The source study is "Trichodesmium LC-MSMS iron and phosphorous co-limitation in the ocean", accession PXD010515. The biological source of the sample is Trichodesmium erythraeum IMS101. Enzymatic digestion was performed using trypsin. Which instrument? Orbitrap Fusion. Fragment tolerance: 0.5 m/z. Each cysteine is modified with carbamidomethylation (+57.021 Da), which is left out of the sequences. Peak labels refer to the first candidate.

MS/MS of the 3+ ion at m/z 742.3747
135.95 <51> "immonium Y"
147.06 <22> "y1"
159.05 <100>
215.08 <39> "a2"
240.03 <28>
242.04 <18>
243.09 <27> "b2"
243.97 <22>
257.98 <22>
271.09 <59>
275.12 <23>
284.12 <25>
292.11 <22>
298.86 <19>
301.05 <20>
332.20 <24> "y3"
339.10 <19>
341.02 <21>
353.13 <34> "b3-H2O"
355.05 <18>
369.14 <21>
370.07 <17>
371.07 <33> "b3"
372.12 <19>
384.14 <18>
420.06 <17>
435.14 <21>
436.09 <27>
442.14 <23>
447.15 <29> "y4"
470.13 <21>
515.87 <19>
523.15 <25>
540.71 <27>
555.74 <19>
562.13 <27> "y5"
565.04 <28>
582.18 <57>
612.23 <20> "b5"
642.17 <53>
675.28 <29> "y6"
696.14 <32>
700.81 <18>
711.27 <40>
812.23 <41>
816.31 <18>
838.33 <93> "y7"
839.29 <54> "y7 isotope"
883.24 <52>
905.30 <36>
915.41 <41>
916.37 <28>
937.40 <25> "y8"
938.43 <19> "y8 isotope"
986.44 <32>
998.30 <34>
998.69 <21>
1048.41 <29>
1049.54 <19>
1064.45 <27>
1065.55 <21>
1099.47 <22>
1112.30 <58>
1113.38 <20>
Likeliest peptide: LEQLQEQYQQVYLDDKGK, probability 99%
Modified residues: none
Formula: C98H153N25O34
Intensity explained: 27%
Bonds covered: 10 of 17
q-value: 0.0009
From protein: Succinate dehydrogenase flavoprotein subunit (Tery_2474, Q111Z1)
Protein's organism: Trichodesmium erythraeum
Precursor neutral mass: 2224.102 Da